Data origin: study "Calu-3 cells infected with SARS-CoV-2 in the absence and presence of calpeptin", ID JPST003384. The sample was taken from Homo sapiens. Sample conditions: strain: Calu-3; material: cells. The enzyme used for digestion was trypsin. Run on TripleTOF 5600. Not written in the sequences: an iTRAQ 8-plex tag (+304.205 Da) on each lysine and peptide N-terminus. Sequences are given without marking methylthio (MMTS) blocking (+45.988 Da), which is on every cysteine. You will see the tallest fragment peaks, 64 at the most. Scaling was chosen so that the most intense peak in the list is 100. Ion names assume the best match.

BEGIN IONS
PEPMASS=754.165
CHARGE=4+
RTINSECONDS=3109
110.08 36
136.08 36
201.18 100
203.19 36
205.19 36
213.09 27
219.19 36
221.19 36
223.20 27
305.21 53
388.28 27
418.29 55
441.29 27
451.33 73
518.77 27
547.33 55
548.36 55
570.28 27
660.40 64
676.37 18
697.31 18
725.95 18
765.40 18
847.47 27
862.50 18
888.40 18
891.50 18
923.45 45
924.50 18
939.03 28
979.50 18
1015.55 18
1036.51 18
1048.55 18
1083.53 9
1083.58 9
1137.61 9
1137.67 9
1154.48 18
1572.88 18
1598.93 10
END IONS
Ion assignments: 136.08 immonium Y, 305.21 tag ion, 418.29 b1, 547.33 b2, 660.40 b3, 923.45 b5, 939.03 y11++, 1137.61 b7
Ranking:
#1 LEICNLTPDTLTSDTYKK, weak
Observed mass: 3012.631 Da